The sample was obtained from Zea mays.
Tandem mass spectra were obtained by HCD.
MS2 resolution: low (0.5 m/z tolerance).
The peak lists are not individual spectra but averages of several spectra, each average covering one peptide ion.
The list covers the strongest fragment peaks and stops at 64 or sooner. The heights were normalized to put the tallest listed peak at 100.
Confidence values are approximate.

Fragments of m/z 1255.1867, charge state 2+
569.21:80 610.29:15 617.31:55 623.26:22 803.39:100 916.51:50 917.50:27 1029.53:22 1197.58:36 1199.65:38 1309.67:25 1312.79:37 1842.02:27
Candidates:
  LGHNFVGTEQ(+0.98)ILLGLIGEGTGIAAK - 0.75
  LGHN(+0.98)FVGTEQILLGLIGEGTGIAAK - 0.15
The site of the modification is ambiguous.
Fragment ions under the best match:
803.39 → y9
569.21 → b5
617.31 → y7
916.51 → y10
1199.65 → y13
1312.79 → y14
1197.58 → b11
917.50 → y10 isotope
1842.02 → y19
1029.53 → y11